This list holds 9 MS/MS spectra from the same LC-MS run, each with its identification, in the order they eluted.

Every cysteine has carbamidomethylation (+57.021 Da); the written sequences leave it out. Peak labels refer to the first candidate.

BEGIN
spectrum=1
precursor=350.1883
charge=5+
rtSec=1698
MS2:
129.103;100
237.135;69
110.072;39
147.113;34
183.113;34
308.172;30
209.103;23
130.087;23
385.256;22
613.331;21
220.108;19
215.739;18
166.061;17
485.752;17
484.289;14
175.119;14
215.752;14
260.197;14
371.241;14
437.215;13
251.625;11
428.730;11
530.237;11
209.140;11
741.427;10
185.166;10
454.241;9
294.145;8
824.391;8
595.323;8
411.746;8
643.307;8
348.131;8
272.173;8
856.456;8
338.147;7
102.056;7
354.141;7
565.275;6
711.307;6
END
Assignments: 147.113 = y1; 260.197 = y2; 484.289 = y4; 613.331 = y5; 741.427 = y6; 856.456 = y7; 428.730 = y7^2+; 485.752 = y8^2+; 237.135 = b2; 308.172 = b3; 437.215 = b4; 565.275 = b5; 129.103 = y1-18; 130.087 = y1-17; 595.323 = y5-18; 209.140 = a2; 209.103 = internal-HA; 338.147 = internal-HAE; 354.141 = internal-ESH; 102.056 = immonium E; 110.072 = immonium H
Match: VHAEQVLNDKESHIK 99%
Formula: C75H123N23O25; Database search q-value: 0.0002; Source protein: Melanoma inhibitory activity protein 2 (MIA2, Q96PC5)

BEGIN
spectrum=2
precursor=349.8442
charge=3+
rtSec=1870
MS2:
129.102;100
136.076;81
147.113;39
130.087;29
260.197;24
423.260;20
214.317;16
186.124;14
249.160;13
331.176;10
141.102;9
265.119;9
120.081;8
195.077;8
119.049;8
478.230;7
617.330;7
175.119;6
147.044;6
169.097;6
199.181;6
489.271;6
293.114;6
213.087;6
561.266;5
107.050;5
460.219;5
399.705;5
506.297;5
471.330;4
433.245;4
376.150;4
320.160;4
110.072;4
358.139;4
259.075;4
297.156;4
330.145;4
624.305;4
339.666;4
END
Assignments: 147.113 = y1; 260.197 = y2; 423.260 = y3; 186.124 = b2; 478.230 = b4; 129.102 = y1-18; 130.087 = y1-17; 506.297 = y4-64; 169.097 = b2-17; 331.176 = b3-18; 460.219 = b4-18; 561.266 = b5-64; 265.119 = internal-YE-28; 293.114 = internal-YE; 136.076 = immonium Y
Match: GKYEM(ox)YLK 99%
Formula: C48H74N10O14S; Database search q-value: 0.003; Source protein: Inter-alpha-trypsin inhibitor heavy chain H3 (ITIH3, Q06033)

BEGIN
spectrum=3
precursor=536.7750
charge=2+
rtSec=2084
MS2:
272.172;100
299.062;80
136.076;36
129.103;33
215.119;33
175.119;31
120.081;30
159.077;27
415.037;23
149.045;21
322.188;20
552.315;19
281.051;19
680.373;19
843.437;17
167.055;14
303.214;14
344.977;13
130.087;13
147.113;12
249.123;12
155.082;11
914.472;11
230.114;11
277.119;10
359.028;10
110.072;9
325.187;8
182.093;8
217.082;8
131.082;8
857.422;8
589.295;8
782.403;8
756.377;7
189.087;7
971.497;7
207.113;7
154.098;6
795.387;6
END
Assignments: 175.119 = y1; 552.315 = y4; 680.373 = y5; 843.437 = y6; 914.472 = y7; 971.497 = y8; 159.077 = b2; 230.114 = b3; 131.082 = a2; 136.076 = immonium Y
Match: TGAYQYTIR 99%
Formula: C48H73N13O15; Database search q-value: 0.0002; Source protein: Nuclear pore membrane glycoprotein 210 (NUP210, Q8TEM1)

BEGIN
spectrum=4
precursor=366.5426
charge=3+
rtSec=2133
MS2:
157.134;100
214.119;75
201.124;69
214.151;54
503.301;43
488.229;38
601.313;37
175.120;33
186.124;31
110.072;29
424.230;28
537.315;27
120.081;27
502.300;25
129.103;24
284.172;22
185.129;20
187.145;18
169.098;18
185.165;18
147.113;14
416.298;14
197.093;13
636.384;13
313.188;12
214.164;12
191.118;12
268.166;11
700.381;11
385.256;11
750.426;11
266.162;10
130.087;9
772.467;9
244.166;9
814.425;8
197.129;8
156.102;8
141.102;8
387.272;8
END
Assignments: 147.113 = y1; 284.172 = y2; 488.229 = y4; 601.313 = y5; 700.381 = y6; 814.425 = y7; 185.129 = b2; 129.103 = y1-18; 130.087 = y1-17; 266.162 = y2-18; 424.230 = y4-64; 537.315 = y5-64; 636.384 = y6-64; 750.426 = y7-64; 157.134 = a2; 313.188 = internal-VNV; 110.072 = immonium H
Match: AIVNVIGM(ox)HK 99%
Formula: C48H84N14O13S; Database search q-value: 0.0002

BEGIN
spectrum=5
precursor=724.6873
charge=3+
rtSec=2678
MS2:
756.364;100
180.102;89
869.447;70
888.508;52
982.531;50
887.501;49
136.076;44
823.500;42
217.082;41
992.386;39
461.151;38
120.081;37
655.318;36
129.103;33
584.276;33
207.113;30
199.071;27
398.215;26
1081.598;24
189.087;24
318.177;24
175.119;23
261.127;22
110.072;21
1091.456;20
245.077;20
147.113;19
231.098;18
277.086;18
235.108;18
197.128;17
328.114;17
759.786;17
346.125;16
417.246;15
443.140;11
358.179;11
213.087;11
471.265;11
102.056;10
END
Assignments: 147.113 = y1; 398.215 = y3; 584.276 = y5; 655.318 = y6; 756.364 = y7; 869.447 = y8; 982.531 = y9; 1081.598 = y10; 261.127 = b2; 992.386 = b8; 1091.456 = b9; 129.103 = y1-18; 197.128 = b2-64; 102.056 = immonium E; 110.072 = immonium H
Match: LM(ox)ETQEEDVVLLTAGEHNK 99%
Formula: C91H150N24O35S; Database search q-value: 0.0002; Source protein: Aspartate--tRNA ligase, mitochondrial (DARS2, Q6PI48)

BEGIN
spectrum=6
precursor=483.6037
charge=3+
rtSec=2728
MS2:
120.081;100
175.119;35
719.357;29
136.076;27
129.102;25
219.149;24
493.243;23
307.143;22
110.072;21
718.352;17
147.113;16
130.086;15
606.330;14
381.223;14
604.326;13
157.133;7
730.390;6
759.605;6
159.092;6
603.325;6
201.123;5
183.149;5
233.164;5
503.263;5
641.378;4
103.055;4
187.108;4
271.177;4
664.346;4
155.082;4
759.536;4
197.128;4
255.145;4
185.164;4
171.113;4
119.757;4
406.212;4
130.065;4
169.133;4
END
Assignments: 147.113 = y1; 307.143 = y2; 406.212 = y3; 493.243 = y4; 606.330 = y5; 503.263 = b4; 730.390 = b6; 129.102 = y1-18; 130.086 = y1-17
Match: KM(ox)ININILSVCK 99%
Formula: C62H113N17O18S2; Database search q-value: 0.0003; Source protein: Very-long-chain 3-oxoacyl-CoA reductase (HSD17B12, Q53GQ0)

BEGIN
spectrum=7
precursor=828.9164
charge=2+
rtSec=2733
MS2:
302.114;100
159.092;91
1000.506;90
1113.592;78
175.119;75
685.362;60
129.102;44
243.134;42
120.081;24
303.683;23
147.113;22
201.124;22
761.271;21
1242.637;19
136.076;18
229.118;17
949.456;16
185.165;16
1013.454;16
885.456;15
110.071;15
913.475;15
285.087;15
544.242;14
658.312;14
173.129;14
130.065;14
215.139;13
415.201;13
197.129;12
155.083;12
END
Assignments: 147.113 = y1; 685.362 = y6; 913.475 = y8; 1000.506 = y9; 1113.592 = y10; 1242.637 = y11; 302.114 = b2; 415.201 = b3; 544.242 = b4; 129.102 = y1-18; 173.129 = internal-IS-28; 201.124 = internal-IS; 215.139 = internal-LE-28; 229.118 = internal-DL; 243.134 = internal-LE; 110.071 = immonium H; 159.092 = immonium W
Match: WDLEISLDSGHEKK 99%
Formula: C73H113N19O25; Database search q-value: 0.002; Source protein: High affinity immunoglobulin gamma Fc receptor I (FCGR1A, P12314)

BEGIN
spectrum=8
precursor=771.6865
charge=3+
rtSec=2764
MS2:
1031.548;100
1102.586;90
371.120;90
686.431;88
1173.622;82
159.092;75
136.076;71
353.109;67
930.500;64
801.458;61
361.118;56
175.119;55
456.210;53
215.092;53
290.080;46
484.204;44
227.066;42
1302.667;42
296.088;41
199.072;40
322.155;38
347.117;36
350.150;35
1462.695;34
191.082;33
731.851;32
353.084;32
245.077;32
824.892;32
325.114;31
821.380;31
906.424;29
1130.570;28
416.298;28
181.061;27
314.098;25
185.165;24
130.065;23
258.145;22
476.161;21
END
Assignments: 175.119 = y1; 416.298 = y3; 686.431 = y6; 801.458 = y7; 930.500 = y8; 1031.548 = y9; 1102.586 = y10; 1173.622 = y11; 1302.667 = y12; 1462.695 = y13; 731.851 = y13^2+; 824.892 = y14^2+; 906.424 = y15^2+; 245.077 = b2; 227.066 = b2-18; 314.098 = b3-18; 371.120 = b4-18; 484.204 = b5-18; 258.145 = internal-SGL; 290.080 = internal-CE; 322.155 = internal-YW-28; 347.117 = internal-WC; 350.150 = internal-YW; 361.118 = internal-CEA; 476.161 = internal-WCE; 136.076 = immonium Y; 159.092 = immonium W
Match: EDSGLYWCEAATEDGNVLKR 99%
Formula: C98H149N27O36S; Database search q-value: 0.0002; Source protein: High affinity immunoglobulin gamma Fc receptor I (FCGR1A, P12314)

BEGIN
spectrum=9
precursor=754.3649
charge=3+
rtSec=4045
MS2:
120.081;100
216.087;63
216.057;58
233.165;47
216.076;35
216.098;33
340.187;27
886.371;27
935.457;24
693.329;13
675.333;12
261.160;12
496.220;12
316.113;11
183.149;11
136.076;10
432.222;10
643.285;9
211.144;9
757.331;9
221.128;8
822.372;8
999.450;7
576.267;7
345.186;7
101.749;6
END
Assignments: 496.220 = y4; 643.285 = y5; 757.331 = y6; 886.371 = y7; 999.450 = y8; 261.160 = b2; 576.267 = b5; 675.333 = b6; 345.186 = y3-64; 432.222 = y4-64; 693.329 = y6-64; 822.372 = y7-64; 935.457 = y8-64; 233.165 = a2; 183.149 = internal-PL-28; 211.144 = internal-PL; 316.113 = internal-EGE; 340.187 = internal-PLE; 120.081 = immonium F
Match: FLEGEVPLETFLENFSSM(ox)R 90%
Formula: C102H153N23O33S; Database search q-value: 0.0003; Source protein: Vacuolar protein sorting-associated protein 37C (VPS37C, A5D8V6)

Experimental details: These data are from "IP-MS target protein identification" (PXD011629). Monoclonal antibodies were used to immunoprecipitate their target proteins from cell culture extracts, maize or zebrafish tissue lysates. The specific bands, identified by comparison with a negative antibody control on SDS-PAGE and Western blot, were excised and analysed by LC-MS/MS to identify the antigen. Digestion was done with trypsin. Fragmentation type: HCD.